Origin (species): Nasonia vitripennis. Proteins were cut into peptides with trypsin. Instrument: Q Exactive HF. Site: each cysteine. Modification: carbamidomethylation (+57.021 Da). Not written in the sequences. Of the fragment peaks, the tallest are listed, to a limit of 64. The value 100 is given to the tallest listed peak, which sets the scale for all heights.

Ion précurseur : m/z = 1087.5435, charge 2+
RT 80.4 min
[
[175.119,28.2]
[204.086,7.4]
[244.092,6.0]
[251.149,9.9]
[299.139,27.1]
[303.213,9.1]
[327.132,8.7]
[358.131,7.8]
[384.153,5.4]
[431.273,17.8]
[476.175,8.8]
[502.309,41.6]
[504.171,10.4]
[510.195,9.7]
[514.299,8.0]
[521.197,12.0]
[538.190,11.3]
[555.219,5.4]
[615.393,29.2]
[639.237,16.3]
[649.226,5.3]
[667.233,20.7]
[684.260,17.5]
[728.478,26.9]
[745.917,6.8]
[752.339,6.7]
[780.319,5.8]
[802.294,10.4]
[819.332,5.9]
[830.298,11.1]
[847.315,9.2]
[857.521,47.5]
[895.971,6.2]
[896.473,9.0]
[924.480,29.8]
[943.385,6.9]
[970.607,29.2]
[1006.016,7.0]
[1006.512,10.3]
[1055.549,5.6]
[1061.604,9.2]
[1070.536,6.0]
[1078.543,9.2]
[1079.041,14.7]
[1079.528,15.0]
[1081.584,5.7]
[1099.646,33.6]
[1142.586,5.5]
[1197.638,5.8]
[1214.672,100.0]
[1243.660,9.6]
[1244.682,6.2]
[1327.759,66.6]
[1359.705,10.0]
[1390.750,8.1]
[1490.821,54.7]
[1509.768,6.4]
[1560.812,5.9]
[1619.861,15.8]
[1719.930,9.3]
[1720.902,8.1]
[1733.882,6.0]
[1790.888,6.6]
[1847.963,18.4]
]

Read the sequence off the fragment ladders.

For precursor m/z 1087.5435 and charge 2+: neutral mass 2173.072 Da.

y series read C-terminus first; origin at water plus a proton (19.018):
y1 175.119: +156.101 = R
y2 303.213: +128.094 = K
y3 431.273: +128.060 = Q
y4 502.309: +71.036 = A
y5 615.393: +113.084 = L/I
y6 728.478: +113.085 = L/I
y7 857.521: +129.043 = E
y8 970.607: +113.086 = L/I
y9 1099.646: +129.039 = E
y10 1214.672: +115.026 = D
y11 1327.759: +113.087 = L/I
y12 1490.821: +163.062 = Y
y13 1619.861: +129.040 = E
y 1847.963: +228.102 = possibly D + L/I, or E + V, or M + P, or N + N
Last y ion to whole peptide (MH+): 326.12 = possibly Y + Y

The b series is read from the N-terminus and starts from a proton (1.007):
b2 327.132: +326.125 = possibly Y + Y
b3 384.153: +57.021 = G
b5 555.219: +171.066 = possibly G + N
b6 684.260: +129.041 = E
b7 847.315: +163.055 = Y

That gives [gap 326.125]G[gap 171.066]EYLDELELLAQKR; these steps do not settle the rest. Each L may be isoleucine.

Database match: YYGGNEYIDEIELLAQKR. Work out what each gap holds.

326.125 = YY (calculated 326.127)
171.066 = GN (calculated 171.064)
The whole peptide comes to 2173.069 Da, against 2173.072 measured.

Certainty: high
Fragment annotation: y1 = 175.119, internal-NE = 244.092, a2 = 299.139, y2 = 303.213, b2 = 327.132, b3 = 384.153, y3 = 431.273, y4 = 502.309, b5-NH3 = 538.190, b5 = 555.219, y5 = 615.393, b6-NH3 = 667.233, b6 = 684.260, y6 = 728.478, y12++ = 745.917, a7 = 819.332, b7-NH3 = 830.298, b7 = 847.315, y7 = 857.521, y15++ = 895.971, y15++ iso1 = 896.473, y16++ = 924.480, b8-NH3 = 943.385, y8 = 970.607, y17++ = 1006.016, y17++ iso1 = 1006.512, precursor-H2O++ = 1078.543, precursor-NH3++ = 1079.041, y9 = 1099.646, y10-NH3 = 1197.638, y10 = 1214.672, y11 = 1327.759, y12 = 1490.821, y13 = 1619.861, y16 = 1847.963